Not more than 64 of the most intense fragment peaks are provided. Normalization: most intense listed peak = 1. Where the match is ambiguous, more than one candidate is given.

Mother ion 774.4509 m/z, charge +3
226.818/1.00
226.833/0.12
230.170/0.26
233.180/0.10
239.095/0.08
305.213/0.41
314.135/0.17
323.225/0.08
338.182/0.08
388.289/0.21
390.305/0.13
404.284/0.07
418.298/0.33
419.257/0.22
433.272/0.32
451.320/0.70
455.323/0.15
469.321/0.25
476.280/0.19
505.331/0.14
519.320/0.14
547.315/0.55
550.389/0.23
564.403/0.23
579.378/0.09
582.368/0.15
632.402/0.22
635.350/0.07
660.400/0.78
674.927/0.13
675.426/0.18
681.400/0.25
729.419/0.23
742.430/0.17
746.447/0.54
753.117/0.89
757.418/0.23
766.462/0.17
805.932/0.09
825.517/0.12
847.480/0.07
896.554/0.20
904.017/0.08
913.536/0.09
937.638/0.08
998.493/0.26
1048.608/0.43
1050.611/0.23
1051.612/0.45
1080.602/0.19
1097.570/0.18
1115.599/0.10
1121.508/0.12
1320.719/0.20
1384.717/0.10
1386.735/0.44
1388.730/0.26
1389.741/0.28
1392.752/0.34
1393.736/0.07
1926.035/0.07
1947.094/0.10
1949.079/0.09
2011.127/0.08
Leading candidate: (tmtpro)-ISK(tmtpro)PEM(ox)DANFLK(tmtpro)
Match probability: 99%
Modified residues: a TMTpro tag on the N-terminus, a TMTpro tag on K3, oxidation on M6 and a TMTpro tag on K12 | Formula: C86[13C]21H176N18[15N]6O29S | Precursor mass error: +1.1 ppm | Matched intensity: 27% | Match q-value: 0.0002 | Source protein: LPS biosynthesis protein WbpG (wbpG, Q6MME4) | Taxon: Bdellovibrio bacteriovorus
Peak labels: 305.213 is tag ion | 390.305 is a_1+ | 418.298 is b_1+ | 451.320 is y_1+ | 469.321 is b_3++ | 505.331 is b_2+ | 564.403 is y_2+ | 582.368 is b_5++ | 635.350 is y_11+++ | 753.117 is p-CH4SO+++ | 805.932 is b_9++ | 825.517 is y_4+ | 896.554 is y_5+ | 937.638 is b_3+ | 1320.719 is y_9-CH4SO+ | 1384.717 is y_9+

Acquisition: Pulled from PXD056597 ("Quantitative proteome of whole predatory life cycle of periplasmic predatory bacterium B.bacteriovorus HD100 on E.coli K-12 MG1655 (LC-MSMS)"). Organism(s): Bdellovibrio bacteriovorus HD100. Sample details: strain: HD100 and K-12 MG1655; material: cell pellet; genotype: wild type; medium: Ca/HEPES buffer. enzyme=trypsin. Acquired on Orbitrap Fusion Lumos.